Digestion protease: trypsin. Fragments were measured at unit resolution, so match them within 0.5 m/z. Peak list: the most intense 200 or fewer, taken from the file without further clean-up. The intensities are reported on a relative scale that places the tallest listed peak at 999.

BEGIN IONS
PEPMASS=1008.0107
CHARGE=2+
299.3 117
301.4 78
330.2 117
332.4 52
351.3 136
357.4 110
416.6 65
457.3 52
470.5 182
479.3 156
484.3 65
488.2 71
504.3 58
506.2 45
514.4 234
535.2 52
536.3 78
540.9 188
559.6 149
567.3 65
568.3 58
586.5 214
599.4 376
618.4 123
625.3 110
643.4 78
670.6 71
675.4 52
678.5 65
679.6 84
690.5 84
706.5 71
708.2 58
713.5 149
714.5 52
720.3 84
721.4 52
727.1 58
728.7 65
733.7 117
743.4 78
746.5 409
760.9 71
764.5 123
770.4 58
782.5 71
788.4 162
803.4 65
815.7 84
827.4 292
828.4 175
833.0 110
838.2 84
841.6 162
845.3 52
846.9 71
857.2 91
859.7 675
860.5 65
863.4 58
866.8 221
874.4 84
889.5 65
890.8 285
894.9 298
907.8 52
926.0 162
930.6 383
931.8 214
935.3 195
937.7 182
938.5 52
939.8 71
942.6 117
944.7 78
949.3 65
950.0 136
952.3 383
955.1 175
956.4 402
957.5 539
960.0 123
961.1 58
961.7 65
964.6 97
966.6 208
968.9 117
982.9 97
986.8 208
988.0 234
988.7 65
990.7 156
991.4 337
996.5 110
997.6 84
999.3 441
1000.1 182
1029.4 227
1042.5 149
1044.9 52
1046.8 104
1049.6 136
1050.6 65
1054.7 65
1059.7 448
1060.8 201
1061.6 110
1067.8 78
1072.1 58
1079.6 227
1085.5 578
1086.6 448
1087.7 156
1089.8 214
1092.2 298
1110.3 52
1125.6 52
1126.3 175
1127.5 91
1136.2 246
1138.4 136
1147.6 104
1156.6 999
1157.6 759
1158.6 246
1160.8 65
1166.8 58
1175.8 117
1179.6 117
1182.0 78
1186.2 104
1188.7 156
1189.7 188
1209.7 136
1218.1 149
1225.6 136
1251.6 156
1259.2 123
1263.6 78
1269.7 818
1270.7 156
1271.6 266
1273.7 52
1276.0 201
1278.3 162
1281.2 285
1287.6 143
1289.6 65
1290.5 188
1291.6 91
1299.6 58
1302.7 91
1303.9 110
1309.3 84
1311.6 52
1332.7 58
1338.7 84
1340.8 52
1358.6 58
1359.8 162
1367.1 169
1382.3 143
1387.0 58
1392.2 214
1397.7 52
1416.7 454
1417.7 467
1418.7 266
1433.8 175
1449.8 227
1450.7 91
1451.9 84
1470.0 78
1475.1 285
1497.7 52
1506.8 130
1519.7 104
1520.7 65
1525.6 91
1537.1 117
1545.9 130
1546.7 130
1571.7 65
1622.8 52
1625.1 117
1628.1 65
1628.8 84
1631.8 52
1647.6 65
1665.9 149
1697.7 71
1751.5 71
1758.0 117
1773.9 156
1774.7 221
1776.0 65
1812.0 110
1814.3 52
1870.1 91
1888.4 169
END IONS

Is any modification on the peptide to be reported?
No, none to report.

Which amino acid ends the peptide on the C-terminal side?
Lysine [K].

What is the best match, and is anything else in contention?
LKDLEFLAEENFSQFGK (0.99)

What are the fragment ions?
y3 +FGK at 351.3; y4 +Q at 479.3; y6 +FS at 713.5; y7 +N at 827.4; y8 +E at 956.4; y9 +E at 1085.5; y10 +A at 1156.6; y11 +L at 1269.7; y12 +F at 1416.7; y13 +E at 1545.9; y15 +DL at 1773.9; b3 +LKD at 357.4; b4 +L at 470.5; b5 +E at 599.4; b6 +F at 746.5; b7 +L at 859.7; b8 +A at 930.6; b9 +E at 1059.7; b10 +E at 1188.7; b11 +N at 1302.7; b12 +F at 1449.8; b15 +SQF at 1812.0; y11-H2O at 1251.6; b7-H2O at 841.6; prec-H2O++ at 999.3; y6 iso1 at 714.5; y7 iso1 at 828.4; b7 iso1 at 860.5; b8 iso1 at 931.8; b9 iso1 at 1060.8; y9 iso1 at 1086.6; y10 iso1 at 1157.6; y11 iso1 at 1270.7; y12 iso1 at 1417.7; b12 iso1 at 1450.7; y13 iso1 at 1546.7